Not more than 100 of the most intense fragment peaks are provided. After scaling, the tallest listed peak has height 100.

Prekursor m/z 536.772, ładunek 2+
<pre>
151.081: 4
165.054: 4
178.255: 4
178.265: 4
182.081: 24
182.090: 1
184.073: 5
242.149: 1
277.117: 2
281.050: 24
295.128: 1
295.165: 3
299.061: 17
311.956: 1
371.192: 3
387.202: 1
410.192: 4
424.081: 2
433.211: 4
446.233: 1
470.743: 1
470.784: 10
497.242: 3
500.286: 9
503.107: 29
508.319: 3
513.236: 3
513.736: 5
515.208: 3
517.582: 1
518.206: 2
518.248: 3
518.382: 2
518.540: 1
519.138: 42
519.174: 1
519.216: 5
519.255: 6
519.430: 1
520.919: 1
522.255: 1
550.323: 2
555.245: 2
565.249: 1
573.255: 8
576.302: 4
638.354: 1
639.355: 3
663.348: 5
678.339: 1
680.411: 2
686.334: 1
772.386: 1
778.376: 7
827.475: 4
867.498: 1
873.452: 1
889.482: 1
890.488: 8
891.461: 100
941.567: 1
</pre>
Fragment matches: 182.081 (y(1) +Y), 295.165 (y(2) +I), 410.192 (y(3) +D), 573.255 (y(4) +Y), 686.334 (y(5) +L), 387.202 (b(4)), 500.286 (b(5) +L), 663.348 (b(6) +Y), 778.376 (b(7) +D), 891.461 (b(8) +I), 555.245 (y(4)-18), 873.452 (b(8)-18)
Assignment: APAFLYDIY
How sure: 99%
Calculated mass: 1071.5277 Da; Share of listed intensity explained: 41%; Bond coverage: 5 of 8

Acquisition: The sample was sourced from Homo sapiens. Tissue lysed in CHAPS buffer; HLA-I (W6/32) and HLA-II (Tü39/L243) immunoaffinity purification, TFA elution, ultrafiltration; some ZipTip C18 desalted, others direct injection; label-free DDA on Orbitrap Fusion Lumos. Conditions of this sample: material: brain tumor tissue; clinical group: medulloblastoma; extract: HLA class I immunoprecipitation (W6/32). The peptides went into the measurement without being digested by a protease. Precursors were fragmented using CID; instrument: Orbitrap Fusion Lumos.